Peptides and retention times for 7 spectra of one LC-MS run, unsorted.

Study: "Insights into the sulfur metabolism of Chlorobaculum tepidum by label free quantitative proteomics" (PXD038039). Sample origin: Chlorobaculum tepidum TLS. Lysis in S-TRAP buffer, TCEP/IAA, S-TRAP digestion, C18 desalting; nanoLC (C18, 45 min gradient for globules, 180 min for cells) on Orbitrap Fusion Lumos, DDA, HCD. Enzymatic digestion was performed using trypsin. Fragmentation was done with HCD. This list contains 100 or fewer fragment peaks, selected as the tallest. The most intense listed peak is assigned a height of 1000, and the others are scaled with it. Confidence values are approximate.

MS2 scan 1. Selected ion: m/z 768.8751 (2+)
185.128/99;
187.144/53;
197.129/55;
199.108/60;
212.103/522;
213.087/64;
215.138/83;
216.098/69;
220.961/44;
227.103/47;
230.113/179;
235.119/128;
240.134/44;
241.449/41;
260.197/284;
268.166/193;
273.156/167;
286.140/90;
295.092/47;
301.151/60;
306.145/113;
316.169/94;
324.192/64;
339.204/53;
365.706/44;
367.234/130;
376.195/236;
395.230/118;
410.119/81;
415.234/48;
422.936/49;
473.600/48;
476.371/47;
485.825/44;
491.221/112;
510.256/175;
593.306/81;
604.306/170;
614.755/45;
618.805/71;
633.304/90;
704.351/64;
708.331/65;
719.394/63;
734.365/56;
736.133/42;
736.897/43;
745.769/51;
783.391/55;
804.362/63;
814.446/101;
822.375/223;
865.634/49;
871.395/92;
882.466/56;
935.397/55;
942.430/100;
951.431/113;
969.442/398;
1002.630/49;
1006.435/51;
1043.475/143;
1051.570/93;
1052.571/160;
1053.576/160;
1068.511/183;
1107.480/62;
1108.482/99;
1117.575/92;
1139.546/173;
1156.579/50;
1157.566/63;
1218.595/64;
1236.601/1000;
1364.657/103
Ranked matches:
1. ATGAPAVFW[+31.9898]LDSNR | 90%
Peaks accounted for: b3-H2O (212.10); b3 (230.11); int APA (240.13); int PAV (268.17); a4 (273.16); b4 (301.15); int APAV (339.20); y3 (376.20); int PAVF (415.23); y4 (491.22); y5 (604.31); y10²⁺ (618.81); int PAVFW[+31.9898] (633.30); y6-H2O (804.36); y6 (822.38); y7-H2O (951.43); y7 (969.44); y8 (1068.51); y9 (1139.55); y10-H2O (1218.60); y10 (1236.60); y12 (1364.66)
RT: 117.3 min

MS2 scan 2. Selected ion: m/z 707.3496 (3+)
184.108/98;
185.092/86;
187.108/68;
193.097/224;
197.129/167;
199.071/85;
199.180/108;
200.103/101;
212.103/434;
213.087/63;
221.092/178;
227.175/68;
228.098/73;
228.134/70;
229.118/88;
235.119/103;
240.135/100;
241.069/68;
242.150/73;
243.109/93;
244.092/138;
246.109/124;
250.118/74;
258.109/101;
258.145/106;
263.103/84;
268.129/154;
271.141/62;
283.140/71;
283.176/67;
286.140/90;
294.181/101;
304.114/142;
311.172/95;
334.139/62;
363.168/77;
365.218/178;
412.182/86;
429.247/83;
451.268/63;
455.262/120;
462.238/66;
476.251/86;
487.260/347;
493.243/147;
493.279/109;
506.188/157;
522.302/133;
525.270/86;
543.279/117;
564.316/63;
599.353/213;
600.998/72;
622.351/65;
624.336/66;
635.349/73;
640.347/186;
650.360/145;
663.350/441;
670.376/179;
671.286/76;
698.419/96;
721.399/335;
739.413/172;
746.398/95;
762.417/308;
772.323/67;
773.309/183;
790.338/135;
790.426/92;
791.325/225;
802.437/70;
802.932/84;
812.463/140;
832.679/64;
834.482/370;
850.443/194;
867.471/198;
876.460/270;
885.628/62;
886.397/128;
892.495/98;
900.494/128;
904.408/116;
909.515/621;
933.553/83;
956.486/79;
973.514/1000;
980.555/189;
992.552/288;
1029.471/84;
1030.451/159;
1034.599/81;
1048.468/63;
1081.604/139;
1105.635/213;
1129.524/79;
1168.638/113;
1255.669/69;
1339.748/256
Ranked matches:
1. N[+0.9840]GAFDPSTIGSVPNVGLM[+15.9949]AQK | 98%
Peaks accounted for: b3 (244.09); y2-NH3 (258.15); int PST-H2O (268.13); int NVG (271.14); int PST (286.14); int VPN (311.17); int AFD (334.14); y4-CH4SO (429.25); y9-CH4SO²⁺ (455.26); y9²⁺ (487.26); y4 (493.24); b5 (506.19); int PSTIGS (543.28); y6-CH4SO (599.35); y6 (663.35); y7-CH4SO (698.42); y7 (762.42); b8-H2O (773.31); b8 (791.33); y8-CH4SO (812.46); y8 (876.46); b9-H2O (886.40); b9 (904.41); y9-CH4SO (909.52); y9-NH3 (956.49); y9 (973.51); b11-H2O (1030.45); b11 (1048.47); b12-H2O (1129.52)
RT: 134.8 min

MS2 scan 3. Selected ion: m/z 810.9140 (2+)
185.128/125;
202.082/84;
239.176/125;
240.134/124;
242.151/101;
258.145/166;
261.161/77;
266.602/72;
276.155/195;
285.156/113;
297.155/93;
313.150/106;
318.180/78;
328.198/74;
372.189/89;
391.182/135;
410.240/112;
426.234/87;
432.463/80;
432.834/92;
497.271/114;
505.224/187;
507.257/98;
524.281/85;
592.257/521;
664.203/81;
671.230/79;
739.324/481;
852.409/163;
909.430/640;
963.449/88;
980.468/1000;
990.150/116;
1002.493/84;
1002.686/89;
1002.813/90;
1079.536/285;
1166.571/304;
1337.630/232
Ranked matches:
1. VALGNSVAGLFSNDEK | 99%
Peaks accounted for: int AL (185.13); int NS (202.08); int ALG (242.15); y2-H2O (258.15); int LF (261.16); y2 (276.16); int LGN (285.16); int GLF (318.18); int LGNS (372.19); y3 (391.18); y4 (505.22); b6-H2O (524.28); y5 (592.26); y6 (739.32); y7 (852.41); y8 (909.43); y9-NH3 (963.45); y9 (980.47); y10 (1079.54); y11 (1166.57); y13 (1337.63)
RT: 129.8 min

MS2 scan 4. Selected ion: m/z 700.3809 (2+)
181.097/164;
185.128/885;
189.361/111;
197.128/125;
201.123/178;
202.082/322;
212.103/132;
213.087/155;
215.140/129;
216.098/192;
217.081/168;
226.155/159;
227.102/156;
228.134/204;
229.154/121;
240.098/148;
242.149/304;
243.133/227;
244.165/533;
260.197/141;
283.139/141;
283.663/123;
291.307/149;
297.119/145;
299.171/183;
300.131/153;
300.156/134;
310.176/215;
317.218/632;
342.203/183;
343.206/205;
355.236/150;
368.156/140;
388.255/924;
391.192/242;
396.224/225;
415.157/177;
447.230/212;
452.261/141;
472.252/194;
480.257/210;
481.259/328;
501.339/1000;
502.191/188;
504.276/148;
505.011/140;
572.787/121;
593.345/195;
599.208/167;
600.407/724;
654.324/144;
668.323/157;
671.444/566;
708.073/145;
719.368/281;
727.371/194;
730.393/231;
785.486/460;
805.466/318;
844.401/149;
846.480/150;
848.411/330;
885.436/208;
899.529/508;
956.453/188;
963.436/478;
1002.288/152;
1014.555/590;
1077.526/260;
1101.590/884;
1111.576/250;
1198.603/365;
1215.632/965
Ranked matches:
1. ALNSDNNAVLAGLK | 99%
Peaks accounted for: b2 (185.13); int NS (202.08); int LN (228.13); int LAG (242.15); y2 (260.20); b3 (299.17); int NNA (300.13); y3 (317.22); int AVLA (355.24); y4 (388.26); int DNNA (415.16); y5 (501.34); y6 (600.41); y7 (671.44); y8 (785.49); y9 (899.53); y10 (1014.56); y11 (1101.59); y12-NH3 (1198.60); y12 (1215.63)
RT: 99.5 min

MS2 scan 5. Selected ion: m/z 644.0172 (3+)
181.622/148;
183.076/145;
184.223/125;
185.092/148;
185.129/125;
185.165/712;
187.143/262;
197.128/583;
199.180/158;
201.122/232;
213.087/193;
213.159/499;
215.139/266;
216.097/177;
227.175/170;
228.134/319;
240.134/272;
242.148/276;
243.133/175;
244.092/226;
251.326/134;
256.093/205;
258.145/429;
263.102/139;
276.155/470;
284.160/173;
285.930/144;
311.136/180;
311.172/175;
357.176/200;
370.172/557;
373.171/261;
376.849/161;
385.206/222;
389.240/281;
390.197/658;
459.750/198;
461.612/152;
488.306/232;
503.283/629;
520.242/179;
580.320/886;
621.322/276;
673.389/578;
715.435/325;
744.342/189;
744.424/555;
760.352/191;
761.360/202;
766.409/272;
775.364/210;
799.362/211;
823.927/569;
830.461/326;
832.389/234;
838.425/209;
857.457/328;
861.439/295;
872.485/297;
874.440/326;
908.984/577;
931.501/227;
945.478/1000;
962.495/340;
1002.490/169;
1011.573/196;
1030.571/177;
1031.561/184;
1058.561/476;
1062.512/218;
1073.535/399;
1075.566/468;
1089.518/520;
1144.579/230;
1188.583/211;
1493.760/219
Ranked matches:
1. IGLN[+0.9840]GRFDAIQAAVINEK | 98%
Peaks accounted for: int AAV (242.15); y2-H2O (258.15); y2 (276.16); int INE (357.18); y3-NH3 (373.17); y3 (390.20); y4 (503.28); y6 (673.39); y7 (744.42); y14²⁺ (766.41); y15²⁺ (823.93); y8 (872.49); b8 (874.44); y17²⁺ (908.98); b9 (945.48); a10 (1030.57); b10 (1058.56)
RT: 143.6 min

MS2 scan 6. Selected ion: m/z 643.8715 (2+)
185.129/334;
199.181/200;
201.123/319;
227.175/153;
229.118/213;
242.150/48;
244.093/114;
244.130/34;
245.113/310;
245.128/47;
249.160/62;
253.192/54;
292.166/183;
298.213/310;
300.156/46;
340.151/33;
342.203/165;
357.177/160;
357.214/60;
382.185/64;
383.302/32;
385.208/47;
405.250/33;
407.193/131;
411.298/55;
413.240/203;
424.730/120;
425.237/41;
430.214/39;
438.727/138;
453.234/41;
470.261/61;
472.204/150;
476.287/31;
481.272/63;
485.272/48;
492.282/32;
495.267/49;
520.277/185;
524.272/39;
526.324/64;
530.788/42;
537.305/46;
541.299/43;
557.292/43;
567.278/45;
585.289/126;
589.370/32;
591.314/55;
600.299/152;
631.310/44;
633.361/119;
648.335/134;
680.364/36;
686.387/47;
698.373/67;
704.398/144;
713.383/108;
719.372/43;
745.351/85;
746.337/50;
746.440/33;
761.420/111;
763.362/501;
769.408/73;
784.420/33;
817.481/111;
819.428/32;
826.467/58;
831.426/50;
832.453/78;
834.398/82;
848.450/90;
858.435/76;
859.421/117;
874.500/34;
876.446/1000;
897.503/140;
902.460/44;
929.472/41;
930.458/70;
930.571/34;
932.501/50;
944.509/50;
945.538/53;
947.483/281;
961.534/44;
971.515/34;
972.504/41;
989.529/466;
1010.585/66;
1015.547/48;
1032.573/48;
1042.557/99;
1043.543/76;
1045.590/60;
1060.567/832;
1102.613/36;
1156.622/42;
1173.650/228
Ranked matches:
1. LIN[+0.9840]AGAISNTIAK | 99%
Peaks accounted for: a2 (199.18); y2-NH3 (201.12); b2 (227.18); int GAI (242.15); int N[+0.9840]AG (244.09); int IN[+0.9840]A (300.16); b3 (342.20); int IN[+0.9840]AG (357.18); b4 (413.24); b5-NH3 (453.23); b5 (470.26); b6-NH3 (524.27); y11²⁺ (530.79); b6 (541.30); y6 (633.36); y7 (746.44); y8 (817.48); y9 (874.50); y10 (945.54); y11-H2O (1042.56); y11-NH3 (1043.54); y11 (1060.57); y12-NH3 (1156.62); y12 (1173.65)
RT: 184.4 min

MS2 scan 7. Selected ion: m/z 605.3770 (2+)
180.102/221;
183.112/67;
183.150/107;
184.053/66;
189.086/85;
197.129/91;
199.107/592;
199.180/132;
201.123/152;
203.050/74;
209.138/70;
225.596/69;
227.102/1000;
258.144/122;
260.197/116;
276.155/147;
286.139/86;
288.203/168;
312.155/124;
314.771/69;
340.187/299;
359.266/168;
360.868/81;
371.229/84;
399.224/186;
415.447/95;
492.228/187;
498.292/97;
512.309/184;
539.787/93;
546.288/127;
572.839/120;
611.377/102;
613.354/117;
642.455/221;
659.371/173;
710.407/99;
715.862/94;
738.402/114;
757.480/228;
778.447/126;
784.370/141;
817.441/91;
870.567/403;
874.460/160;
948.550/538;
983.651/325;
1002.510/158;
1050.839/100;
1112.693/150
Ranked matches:
1. PEILDGLIVIK | 99%
Peaks accounted for: a2 (199.11); b2 (227.10); y2 (260.20); int LDG (286.14); b3 (340.19); y3 (359.27); int ILDG (399.22); y6 (642.46); a7 (710.41); b7 (738.40); y7 (757.48); y8 (870.57); y9 (983.65); y10 (1112.69)
RT: 161.7 min